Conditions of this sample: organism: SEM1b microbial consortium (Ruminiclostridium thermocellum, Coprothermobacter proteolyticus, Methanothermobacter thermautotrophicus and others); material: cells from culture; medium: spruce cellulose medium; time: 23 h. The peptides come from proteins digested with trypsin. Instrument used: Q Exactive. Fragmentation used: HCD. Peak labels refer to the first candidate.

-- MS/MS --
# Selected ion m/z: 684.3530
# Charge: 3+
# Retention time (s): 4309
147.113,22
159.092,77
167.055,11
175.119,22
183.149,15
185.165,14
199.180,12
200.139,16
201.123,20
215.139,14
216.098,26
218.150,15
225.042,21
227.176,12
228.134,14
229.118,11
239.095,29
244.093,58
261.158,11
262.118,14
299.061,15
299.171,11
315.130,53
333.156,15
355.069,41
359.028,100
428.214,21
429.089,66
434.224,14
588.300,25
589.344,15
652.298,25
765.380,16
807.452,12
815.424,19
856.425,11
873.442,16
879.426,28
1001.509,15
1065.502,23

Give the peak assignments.
- y1, 147.11
- y2, 218.15
- y4, 434.22
- y6, 652.30
- y7, 765.38
- y8, 879.43
- y9, 1065.50
- b2, 244.09
- b3, 315.13
- b4, 428.21
- b8, 873.44
- y2-H2O, 200.14
- y2-NH3, 201.12
- y6-CH4SO, 588.30
- y8-CH4SO, 815.42
- y9-CH4SO, 1001.51
- b8-NH3, 856.43
- a2, 216.10
- int. IL-CO, 199.18
- int. IL, 227.18
- int. NL, 228.13
- int. LF, 261.16
- int. FN, 262.12
- int. NAL, 299.17
- int. FNA, 333.16
- imm W, 159.09

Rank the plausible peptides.
NEAILFNALWNLAM[+15.9949]SEAK (confidence 0.99)